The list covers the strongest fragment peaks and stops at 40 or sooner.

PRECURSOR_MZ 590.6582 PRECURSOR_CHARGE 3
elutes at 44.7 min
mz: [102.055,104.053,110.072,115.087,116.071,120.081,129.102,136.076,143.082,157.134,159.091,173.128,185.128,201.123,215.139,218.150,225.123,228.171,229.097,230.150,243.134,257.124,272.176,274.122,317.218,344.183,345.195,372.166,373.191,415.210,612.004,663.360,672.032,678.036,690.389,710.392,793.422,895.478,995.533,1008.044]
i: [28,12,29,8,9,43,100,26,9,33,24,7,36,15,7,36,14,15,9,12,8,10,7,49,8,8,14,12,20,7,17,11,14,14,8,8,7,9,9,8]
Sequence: IAANWIQQEKKDIAAA - tentative
Peak identities: imm(E) (102.055) | y2-H2O (143.082) | a2 (157.134) | imm(W) (159.091) | b2 (185.128) | a3 (228.171) | y14(2+) (793.422)

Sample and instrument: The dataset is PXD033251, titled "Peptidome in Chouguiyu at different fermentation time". The sample comes from Siniperca chuatsi. Sample details: material: fermented fish (Chouguiyu); treatment: spontaneous fermentation; time: 8 days fermentation; extract: peptide extract (0.01 M HCl, ethanol deproteinised). A protease was not used on the sample before the peptides were measured. Instrument: Q Exactive HF, HCD.